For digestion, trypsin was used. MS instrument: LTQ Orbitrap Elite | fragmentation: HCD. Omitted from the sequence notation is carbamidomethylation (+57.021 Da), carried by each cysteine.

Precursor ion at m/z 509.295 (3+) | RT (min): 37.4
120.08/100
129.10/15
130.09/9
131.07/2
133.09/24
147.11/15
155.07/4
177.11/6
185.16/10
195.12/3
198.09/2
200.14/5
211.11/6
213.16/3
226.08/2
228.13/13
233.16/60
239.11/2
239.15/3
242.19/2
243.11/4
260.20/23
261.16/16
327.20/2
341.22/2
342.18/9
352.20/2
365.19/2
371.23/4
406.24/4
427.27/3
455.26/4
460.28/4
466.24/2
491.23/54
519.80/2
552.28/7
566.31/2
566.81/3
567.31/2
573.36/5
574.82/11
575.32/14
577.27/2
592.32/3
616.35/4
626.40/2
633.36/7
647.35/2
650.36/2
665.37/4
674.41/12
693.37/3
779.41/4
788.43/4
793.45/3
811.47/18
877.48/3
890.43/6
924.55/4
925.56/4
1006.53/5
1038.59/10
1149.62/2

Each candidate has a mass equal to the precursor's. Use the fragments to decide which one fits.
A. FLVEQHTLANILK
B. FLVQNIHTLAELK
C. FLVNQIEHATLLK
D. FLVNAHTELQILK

Answer: B

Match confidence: near certain, 99%
Peak annotations:
120.08  imm(F)
129.10  y1-18
130.09  y1-17
147.11  y1
185.16  internal LV-28
195.12  y3(2+)
200.14  internal VQ-28
213.16  internal LV
228.13  internal VQ
233.16  a2
239.11  internal HT
242.19  y2-18
243.11  internal QN
260.20  y2
261.16  b2
341.22  internal LVQ
342.18  internal VQN
352.20  internal IHT
365.19  internal NIH
371.23  y3-18
406.24  y7(2+)
455.26  internal LVQN
460.28  y4
466.24  internal NIHT
519.80  y9(2+)
573.36  y5
574.82  y10-18(2+)
575.32  y10-17(2+)
633.36  y11(2+)
674.41  y6
793.45  y7-18
811.47  y7
924.55  y8
925.56  y8 13C
1038.59  y9
1149.62  y10-17